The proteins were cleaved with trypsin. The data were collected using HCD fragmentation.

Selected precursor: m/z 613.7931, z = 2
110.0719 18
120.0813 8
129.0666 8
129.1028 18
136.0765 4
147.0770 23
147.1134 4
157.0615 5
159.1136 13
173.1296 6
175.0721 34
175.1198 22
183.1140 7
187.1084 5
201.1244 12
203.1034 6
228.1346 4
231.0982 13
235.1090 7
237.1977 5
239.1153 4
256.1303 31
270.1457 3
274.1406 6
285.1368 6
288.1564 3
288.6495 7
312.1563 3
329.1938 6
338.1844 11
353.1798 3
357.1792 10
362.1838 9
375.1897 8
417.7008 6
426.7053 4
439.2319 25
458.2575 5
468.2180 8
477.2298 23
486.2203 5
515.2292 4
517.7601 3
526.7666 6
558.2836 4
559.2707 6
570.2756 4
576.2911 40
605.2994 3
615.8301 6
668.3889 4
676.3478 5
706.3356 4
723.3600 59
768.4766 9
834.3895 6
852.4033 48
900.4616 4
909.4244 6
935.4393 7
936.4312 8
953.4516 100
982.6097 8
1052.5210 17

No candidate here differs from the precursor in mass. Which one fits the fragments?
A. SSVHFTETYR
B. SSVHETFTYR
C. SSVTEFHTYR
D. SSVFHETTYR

C fits best. The matched b and y ions number 10 for A, 10 for B, 16 for C and 10 for D.

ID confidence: 0.99
Peak identities: 175.12: y1, 338.18: y2, 439.23: y3, 576.29: y4, 723.36: y5, 362.18: y5^2, 852.40: y6, 426.71: y6^2, 953.45: y7, 477.23: y7^2, 1052.52: y8, 526.77: y8^2, 570.28: y9^2, 175.07: b2, 274.14: b3, 375.19: b4, 558.28: y4-18, 559.27: y4-17, 706.34: y5-17, 353.18: y5-18^2, 834.39: y6-18, 417.70: y6-18^2, 935.44: y7-18, 936.43: y7-17, 517.76: y8-18^2, 157.06: b2-18, 256.13: b3-18, 357.18: b4-18, 486.22: b5-18, 147.08: a2, 159.11: internal SV-28, 173.13: internal VT-28, 183.11: internal VT-18, 187.11: internal SV, 201.12: internal VT, 203.10: internal TE-28, 231.10: internal TE, 239.12: internal HT, 270.15: internal SVT-18, 285.14: internal FH, 288.16: internal SVT, 515.23: internal TEFH, 110.07: Imm-H, 120.08: Imm-F, 136.08: Imm-Y